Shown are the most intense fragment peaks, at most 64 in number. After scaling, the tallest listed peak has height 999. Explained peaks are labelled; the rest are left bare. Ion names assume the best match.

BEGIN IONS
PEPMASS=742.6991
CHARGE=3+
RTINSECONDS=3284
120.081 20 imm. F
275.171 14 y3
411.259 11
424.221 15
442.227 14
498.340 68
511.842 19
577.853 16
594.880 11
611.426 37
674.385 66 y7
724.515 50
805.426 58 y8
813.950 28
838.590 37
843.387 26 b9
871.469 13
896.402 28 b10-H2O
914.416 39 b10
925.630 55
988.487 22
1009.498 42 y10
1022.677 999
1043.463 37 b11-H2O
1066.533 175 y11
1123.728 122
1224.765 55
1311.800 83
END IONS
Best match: LVDTNGAGDAFVGGFMSQLAAGK
Confidence in the match: highly likely
Modifications: none
Elemental formula: C97H152N26O32S
Mass error: -1.4 ppm
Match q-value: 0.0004
Order not shown by the fragments: L1-D9, F11-V12, G14-F15, S17-A20, A21-K23

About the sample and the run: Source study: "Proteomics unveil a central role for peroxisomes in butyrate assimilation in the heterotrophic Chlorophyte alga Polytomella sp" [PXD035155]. Organism of origin: Polytomella sp. SAG 198.80. Recorded for this sample: strain: SAG 198.80; material: cells; medium: HAP medium with acetate (1 gC/L); time: exponential growth phase. Enzyme used for proteolysis: trypsin. Mass spectrometer: Q Exactive HF.